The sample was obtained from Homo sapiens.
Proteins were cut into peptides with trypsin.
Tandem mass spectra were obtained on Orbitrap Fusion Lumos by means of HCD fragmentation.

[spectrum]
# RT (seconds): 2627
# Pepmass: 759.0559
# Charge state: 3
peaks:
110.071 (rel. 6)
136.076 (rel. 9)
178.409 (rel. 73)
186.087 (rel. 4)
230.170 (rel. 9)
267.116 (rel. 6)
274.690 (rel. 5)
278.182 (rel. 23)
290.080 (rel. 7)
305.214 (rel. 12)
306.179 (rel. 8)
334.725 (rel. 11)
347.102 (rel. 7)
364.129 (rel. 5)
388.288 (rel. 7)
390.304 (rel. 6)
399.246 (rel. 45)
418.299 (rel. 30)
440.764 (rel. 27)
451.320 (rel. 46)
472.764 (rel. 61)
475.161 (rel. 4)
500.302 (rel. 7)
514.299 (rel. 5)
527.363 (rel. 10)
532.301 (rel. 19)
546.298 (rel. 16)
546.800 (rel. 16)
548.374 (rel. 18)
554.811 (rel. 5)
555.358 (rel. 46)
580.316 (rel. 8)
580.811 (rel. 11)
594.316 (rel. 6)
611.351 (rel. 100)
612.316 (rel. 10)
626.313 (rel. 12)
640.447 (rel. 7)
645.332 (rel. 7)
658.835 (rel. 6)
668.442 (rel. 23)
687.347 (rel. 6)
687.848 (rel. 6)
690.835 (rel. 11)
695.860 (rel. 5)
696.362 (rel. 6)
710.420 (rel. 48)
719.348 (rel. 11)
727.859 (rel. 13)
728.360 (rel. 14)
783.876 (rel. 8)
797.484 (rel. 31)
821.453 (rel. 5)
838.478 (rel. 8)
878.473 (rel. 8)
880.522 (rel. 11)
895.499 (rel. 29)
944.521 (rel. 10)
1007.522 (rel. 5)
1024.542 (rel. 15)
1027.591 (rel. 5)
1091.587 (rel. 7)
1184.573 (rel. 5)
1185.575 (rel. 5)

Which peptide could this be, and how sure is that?
[TMTpro]-LHLEM[Oxidation]FC[Carbamidomethyl]EGQVC[Carbamidomethyl]K[TMTpro] [99%]

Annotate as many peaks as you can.
mz,ion
611.351,y2
472.764,b5²⁺
710.420,y3
451.320,y1
555.358,b2
399.246,b4²⁺
797.484,b4
418.299,b1
895.499,y5
278.182,b2²⁺
668.442,b3
546.800,b6²⁺ isotope
546.298,b6²⁺
1024.542,y6
305.214,tag ion
626.313,b7²⁺
719.348,b9²⁺
880.522,b5-CH4SO
334.725,b3²⁺
690.835,b8²⁺
944.521,b5
527.363,a2
878.473,y5-NH3
306.179,y2²⁺
838.478,y4
640.447,a3
290.080,C[Carbamidomethyl]E internal
1091.587,b6
347.102,C[Carbamidomethyl]EG internal
390.304,a1
110.071,immonium H
1185.575,y7 isotope
1027.591,b6-CH4SO
821.453,y4-NH3
1184.573,y7
1007.522,y6-NH3
475.161,C[Carbamidomethyl]EGQ internal
186.087,GQ internal

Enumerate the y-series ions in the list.
y1, y2, y3, y4, y5, y6 and y7.